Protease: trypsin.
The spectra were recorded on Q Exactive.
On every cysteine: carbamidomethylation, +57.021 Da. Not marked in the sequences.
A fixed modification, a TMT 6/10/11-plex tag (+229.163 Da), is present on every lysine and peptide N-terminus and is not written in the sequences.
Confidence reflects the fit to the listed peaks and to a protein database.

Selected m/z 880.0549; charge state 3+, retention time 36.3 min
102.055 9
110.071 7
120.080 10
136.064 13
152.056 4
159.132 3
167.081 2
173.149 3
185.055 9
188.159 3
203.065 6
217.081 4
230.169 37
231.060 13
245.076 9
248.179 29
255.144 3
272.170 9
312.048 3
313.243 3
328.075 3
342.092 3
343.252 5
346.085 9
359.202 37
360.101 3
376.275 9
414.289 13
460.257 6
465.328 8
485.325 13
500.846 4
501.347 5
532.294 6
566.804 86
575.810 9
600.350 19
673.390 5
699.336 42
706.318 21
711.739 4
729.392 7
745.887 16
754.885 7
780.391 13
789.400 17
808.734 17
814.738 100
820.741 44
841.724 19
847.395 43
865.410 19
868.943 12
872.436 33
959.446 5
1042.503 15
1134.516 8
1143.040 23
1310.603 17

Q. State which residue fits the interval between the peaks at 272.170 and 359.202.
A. They sit 87.032 apart, and that matches serine (S) (residue mass 87.032).

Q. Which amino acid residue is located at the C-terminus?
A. Arginine [R].

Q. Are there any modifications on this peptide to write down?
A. Yes. Modification(s): phosphorylation on S6 and phosphorylation on S12.

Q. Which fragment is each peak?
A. 272.170 (y2 +PR); 359.202 (y3 +S); 699.336 (y6 +PQD); 460.257 (b2 +TE); 706.318 (b4 +MD); 532.294 (b5^2 +K); 255.144 (y2-17); 865.410 (y8-98); 566.804 (b6-98^2); 1310.603 (b7-17); 745.887 (b9-98^2); 789.400 (b10-98^2); 847.395 (precursor-98^3); 102.055 (immonium E); 120.080 (immonium F); 230.169 (tag ion)

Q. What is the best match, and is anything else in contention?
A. TEMDKS[Phospho]PFNSPS[Phospho]PQDSPR
Confidence: 0.95
Could also be: nothing close

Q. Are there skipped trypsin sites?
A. Uncut after K5; total 1.

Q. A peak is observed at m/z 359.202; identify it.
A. It is y3 at m/z 359.202: the last 3 residues (SPR), charge 1+.

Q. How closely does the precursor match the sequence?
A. The m/z calculates to 880.0602, so the error is -6.1 ppm.